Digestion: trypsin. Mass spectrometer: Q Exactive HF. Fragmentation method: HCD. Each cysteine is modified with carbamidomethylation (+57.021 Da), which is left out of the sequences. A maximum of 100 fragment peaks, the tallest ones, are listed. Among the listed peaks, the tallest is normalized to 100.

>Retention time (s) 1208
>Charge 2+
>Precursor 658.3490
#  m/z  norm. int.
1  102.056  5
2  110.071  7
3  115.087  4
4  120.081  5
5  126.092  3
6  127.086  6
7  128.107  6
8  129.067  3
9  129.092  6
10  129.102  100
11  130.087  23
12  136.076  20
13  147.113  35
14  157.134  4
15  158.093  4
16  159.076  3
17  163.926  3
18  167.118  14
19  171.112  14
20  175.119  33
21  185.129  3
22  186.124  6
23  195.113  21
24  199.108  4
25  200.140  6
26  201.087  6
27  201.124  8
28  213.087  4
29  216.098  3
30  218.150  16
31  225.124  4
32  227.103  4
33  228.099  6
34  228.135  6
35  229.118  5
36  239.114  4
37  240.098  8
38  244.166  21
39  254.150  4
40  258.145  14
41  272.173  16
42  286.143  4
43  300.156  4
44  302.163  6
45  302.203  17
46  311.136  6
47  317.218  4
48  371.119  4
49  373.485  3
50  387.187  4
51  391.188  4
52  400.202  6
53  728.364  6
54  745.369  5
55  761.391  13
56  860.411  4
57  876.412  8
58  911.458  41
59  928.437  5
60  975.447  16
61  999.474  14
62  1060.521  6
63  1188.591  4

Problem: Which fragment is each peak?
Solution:
- 102.06: immonium E
- 129.10: y1-H2O+
- 130.09: y1-NH3+
- 147.11: y1+
- 200.14: b2+
- 201.12: y2-NH3+
- 218.15: y2+
- 317.22: y3+
- 400.20: b9++
- 728.36: b8+
- 928.44: b10+
- 999.47: b11+

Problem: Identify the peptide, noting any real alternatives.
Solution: KAGDADAVAEAVAK (very strong, 99%)

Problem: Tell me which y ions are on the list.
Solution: y1, y2 and y3.

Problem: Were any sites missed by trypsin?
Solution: The enzyme failed to cut after K1, giving a count of 1.

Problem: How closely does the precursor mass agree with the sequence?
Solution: The calculated m/z comes out at 658.3462, for an error of +4.2 ppm.